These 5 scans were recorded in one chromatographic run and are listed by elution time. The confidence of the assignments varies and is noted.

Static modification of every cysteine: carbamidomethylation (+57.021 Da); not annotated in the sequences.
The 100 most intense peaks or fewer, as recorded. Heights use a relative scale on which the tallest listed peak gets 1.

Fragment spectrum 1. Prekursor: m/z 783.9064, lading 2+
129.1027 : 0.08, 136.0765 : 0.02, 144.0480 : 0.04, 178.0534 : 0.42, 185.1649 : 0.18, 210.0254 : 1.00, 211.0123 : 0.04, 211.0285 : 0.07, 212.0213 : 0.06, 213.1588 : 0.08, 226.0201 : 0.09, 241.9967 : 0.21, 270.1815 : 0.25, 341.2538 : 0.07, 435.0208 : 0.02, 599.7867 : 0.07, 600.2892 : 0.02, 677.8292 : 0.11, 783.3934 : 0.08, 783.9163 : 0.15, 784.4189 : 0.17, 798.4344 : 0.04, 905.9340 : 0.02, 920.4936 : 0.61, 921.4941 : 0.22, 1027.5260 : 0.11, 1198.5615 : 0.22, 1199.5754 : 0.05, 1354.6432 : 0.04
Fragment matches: b3 = 270.1815 | y13 = 1198.5615 | a2 = 185.1649 | y15(2+) = 677.8292 | y1-H2O = 129.1027 | b2 = 213.1588 | y13(2+) = 599.7867 | y13+i = 1199.5754 | y15 = 1354.6432 | y7 = 798.4344 | y13(2+)+i = 600.2892
Possible sequences:
#1 VIGVGGGGGN[+0.9840]AVNHMVK (confidence 0.70)
#2 VIGVGGGGGNAVN[+0.9840]HMVK (confidence 0.10)
#3 none of these (confidence 0.20)
Localization is not certain.
Measured neutral mass: 1565.798 Da

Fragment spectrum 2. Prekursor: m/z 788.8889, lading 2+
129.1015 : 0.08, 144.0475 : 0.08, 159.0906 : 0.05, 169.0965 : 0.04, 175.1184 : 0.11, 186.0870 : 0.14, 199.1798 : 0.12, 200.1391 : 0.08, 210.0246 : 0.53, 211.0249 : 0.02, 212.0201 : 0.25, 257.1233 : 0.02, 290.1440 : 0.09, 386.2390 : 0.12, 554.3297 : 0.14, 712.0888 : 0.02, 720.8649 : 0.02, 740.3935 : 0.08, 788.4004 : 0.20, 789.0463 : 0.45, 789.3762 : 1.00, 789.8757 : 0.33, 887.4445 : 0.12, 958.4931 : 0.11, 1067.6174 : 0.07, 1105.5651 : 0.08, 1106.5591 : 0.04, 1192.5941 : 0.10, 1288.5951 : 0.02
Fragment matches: b2 = 186.0870 | y6 = 554.3297 | y4 = 386.2390 | y10 = 958.4931 | y12 = 1192.5941 | y11 = 1105.5651 | y2-H2O = 200.1391 | y8 = 740.3935 | y1-H2O = 129.1015 | y11+i = 1106.5591 | b3 = 257.1233 | b13 = 1288.5951
Possible sequences:
#1 GQAQSFAFGEPAPAAK (confidence 0.99)
Bond coverage: 9 of 15 | Source protein: Copper-binding protein, plastocyanin/azurin family (PP_2159, Q88KY0) | Organism: Pseudomonas putida | Measured neutral mass: 1575.763 Da

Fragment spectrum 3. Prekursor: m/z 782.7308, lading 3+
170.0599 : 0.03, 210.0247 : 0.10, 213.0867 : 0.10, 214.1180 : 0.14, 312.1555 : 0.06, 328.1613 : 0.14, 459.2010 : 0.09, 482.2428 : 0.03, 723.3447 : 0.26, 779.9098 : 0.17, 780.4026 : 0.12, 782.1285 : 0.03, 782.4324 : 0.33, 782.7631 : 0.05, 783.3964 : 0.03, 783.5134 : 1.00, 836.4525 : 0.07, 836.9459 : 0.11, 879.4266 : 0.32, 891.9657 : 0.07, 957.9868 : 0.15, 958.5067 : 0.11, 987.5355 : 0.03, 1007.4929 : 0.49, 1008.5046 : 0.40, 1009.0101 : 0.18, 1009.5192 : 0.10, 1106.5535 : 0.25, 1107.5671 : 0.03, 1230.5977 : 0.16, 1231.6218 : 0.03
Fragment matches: y13(2+) = 779.9098 | y16(2+) = 957.9868 | b2-H2O = 213.0867 | y15-NH3(2+) = 891.9657 | y14(2+) = 836.4525 | b3-H2O = 312.1555 | y4 = 482.2428
Possible sequences:
#1 ETVTDQLLEDQVHKNIFMGK as its M+1 isotope (confidence 0.60)
#2 none of these (confidence 0.40)
Measured neutral mass: 2345.171 Da (M+1 peak)

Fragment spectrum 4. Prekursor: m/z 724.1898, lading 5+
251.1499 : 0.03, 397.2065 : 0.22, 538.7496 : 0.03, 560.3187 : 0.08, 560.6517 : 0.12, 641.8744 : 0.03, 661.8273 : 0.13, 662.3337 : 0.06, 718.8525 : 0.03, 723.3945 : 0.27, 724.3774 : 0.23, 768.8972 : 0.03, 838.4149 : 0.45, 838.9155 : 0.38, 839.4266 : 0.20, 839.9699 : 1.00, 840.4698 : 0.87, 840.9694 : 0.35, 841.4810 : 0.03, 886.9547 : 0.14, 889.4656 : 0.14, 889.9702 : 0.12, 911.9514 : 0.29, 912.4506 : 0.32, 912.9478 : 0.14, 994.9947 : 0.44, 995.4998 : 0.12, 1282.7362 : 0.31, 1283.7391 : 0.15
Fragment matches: y15(2+) = 839.9699 | y15(2+)+i = 840.4698 | b17(2+) = 838.4149 | b17(2+)+i = 838.9155 | y15(2+)+2i = 840.9694 | b18(2+)+i = 912.4506 | y11 = 1282.7362 | b18(2+) = 911.9514 | int(PGLE) = 397.2065 | y11+i = 1283.7391 | b18(2+)+2i = 912.9478 | b13(2+) = 661.8273 | y15(3+)+i = 560.6517 | y15(3+) = 560.3187 | b13(2+)+i = 662.3337 | b2 = 251.1499 | y11(2+) = 641.8744
Possible sequences:
#1 HLGTVGGRFDPQGPAGQFIPGLEPLEGEIVIEKR as its M+3 isotope (confidence 0.60)
#2 none of these (confidence 0.40)
Measured neutral mass: 3615.913 Da (M+3 peak)

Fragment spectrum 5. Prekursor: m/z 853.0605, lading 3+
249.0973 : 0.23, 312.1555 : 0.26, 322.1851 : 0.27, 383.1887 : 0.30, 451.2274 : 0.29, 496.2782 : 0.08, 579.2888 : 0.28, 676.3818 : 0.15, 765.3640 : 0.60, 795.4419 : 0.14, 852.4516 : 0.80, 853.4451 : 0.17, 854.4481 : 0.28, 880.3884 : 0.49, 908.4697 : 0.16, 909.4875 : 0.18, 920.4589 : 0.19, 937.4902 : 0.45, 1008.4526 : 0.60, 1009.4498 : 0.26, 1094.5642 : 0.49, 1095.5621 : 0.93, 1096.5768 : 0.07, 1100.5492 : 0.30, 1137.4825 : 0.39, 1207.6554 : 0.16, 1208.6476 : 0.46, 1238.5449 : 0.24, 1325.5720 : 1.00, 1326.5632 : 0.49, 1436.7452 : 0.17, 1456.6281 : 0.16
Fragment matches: y10 = 1325.5720 | y5 = 765.3640 | y7 = 1008.4526 | y6 = 880.3884 | b8 = 937.4902 | y8 = 1137.4825 | b9 = 1100.5492 | y5(2+) = 383.1887 | y3 = 451.2274 | y4 = 579.2888 | y2 = 322.1851 | y7+i = 1009.4498 | y9 = 1238.5449 | b2-NH3 = 249.0973 | b8-NH3 = 920.4589 | a8 = 909.4875 | y11 = 1456.6281 | b6 = 676.3818
Possible sequences:
#1 QHPSILFNYMSTEQDWQEFR as its M+1 isotope (confidence 0.98)
Bond coverage: 12 of 19 | Source protein: Oxygen-dependent choline dehydrogenase (betA, Q88CW6) | Organism: Pseudomonas putida | Measured neutral mass: 2556.160 Da (M+1 peak)

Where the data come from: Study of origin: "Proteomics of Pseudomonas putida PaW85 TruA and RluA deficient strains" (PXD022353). Taxonomy: Pseudomonas putida KT2440. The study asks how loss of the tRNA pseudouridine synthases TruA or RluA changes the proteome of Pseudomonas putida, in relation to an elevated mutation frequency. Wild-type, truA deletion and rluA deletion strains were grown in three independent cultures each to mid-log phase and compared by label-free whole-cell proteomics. Conditions of this sample: strain: PaW85 (KT2440 isogenic); material: whole cells; genotype: wild type; medium: M9 glucose + casamino acids; time: mid-log phase. The proteins had been digested by trypsin. Spectrometer: LTQ Orbitrap XL.